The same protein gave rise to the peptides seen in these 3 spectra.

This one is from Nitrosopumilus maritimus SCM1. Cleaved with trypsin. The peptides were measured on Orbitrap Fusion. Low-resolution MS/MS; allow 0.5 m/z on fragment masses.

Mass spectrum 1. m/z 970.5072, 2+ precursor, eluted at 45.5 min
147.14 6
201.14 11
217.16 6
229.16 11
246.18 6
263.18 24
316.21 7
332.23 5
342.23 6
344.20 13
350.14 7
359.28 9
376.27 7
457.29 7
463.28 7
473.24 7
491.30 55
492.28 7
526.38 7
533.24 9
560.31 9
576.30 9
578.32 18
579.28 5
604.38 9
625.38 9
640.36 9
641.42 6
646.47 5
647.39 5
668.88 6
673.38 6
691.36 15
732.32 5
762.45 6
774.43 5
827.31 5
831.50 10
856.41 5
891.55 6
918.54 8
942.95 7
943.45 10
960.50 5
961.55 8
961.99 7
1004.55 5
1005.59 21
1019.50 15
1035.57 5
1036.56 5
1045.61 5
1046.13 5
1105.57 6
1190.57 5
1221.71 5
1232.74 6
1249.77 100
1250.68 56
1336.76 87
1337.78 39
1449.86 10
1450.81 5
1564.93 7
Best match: FDIDISPFSSGSNTILVK
Conf.: near certain, 99%
Ions assigned:
147.14 → y1+
229.16 → y2-NH3+
246.18 → y2+
263.18 → b2+
342.23 → y3-NH3+
359.28 → y3+
376.27 → b3+
463.28 → a4+
473.24 → b4-H2O+
491.30 → b4+
492.28 → b4+ 13C
576.30 → a5+
604.38 → b5+
625.38 → y12++
668.88 → y13++
673.38 → b6-H2O+
691.36 → b6+
774.43 → y7+
831.50 → y8+
918.54 → y9+
961.55 → p-H2O++
1004.55 → b9-H2O+
1005.59 → y10+
1232.74 → y12-NH3+
1249.77 → y12+
1250.68 → y12+ 13C
1336.76 → y13+
1337.78 → y13+ 13C
1449.86 → y14+
1564.93 → y15+

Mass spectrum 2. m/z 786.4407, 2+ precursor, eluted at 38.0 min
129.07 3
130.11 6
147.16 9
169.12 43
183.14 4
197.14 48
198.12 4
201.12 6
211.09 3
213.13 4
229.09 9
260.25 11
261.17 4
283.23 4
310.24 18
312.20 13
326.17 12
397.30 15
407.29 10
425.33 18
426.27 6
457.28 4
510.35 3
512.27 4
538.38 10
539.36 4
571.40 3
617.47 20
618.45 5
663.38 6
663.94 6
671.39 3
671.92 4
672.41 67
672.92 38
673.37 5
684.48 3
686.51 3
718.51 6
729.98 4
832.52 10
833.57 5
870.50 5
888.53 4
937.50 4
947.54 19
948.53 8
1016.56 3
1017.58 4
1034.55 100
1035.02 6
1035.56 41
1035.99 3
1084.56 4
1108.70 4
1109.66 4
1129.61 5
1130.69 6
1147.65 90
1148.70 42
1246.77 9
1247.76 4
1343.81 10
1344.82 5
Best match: LDPVISDNTPLFIK
Conf.: near certain, 99%
Ions assigned:
129.07 → y1-H2O+
130.11 → y1-NH3+
147.16 → y1+
201.12 → a2+
211.09 → b2-H2O+
229.09 → b2+
260.25 → y2+
326.17 → b3+
397.30 → a4+
407.29 → y3+ or b4-H2O+
425.33 → b4+
426.27 → b4+ 13C
510.35 → a5+
538.38 → b5+
539.36 → b5+ 13C
617.47 → y5+
618.45 → y5+ 13C
672.41 → y12++
718.51 → y6+
729.98 → y13++
832.52 → y7+
833.57 → y7+ 13C
937.50 → b9-H2O+
947.54 → y8+
948.53 → y8+ 13C
1016.56 → y9-H2O+
1017.58 → y9-NH3+
1034.55 → y9+
1129.61 → y10-H2O+
1130.69 → y10-NH3+
1147.65 → y10+
1148.70 → y10+ 13C
1246.77 → y11+
1247.76 → y11+ 13C
1343.81 → y12+
1344.82 → y12+ 13C

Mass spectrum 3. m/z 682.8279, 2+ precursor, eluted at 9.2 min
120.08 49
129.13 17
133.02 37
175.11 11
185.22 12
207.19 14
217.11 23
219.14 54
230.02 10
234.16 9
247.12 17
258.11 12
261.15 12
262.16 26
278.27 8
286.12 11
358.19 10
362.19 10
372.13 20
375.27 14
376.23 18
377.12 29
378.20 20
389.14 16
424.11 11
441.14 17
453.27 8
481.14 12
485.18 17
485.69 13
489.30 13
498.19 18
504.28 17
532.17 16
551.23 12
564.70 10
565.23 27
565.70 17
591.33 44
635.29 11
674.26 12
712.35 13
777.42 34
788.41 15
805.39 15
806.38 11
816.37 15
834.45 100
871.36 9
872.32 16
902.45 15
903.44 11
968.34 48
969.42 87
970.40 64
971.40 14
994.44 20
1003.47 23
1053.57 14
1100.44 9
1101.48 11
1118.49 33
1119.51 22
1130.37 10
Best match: VFDTNGNQIDNK
Conf.: near certain, 99%
Ions assigned:
120.08 → imm(F)
129.13 → y1-H2O+
219.14 → a2+
247.12 → b2+
261.15 → y2+
358.19 → y3-H2O+
362.19 → b3+
376.23 → y3+
489.30 → y4+
788.41 → y7+
902.45 → y8+
1003.47 → y9+
1101.48 → y10-NH3+
1118.49 → y10+
1119.51 → y10+ 13C

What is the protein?
Copper resistance D domain protein (Nmar_1652, A9A1N3).

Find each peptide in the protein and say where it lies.
VFDTNGNQIDNK (60-71), FDIDISPFSSGSNTILVK (466-483), LDPVISDNTPLFIK (665-678).

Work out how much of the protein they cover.
44 of its 927 residues (5%).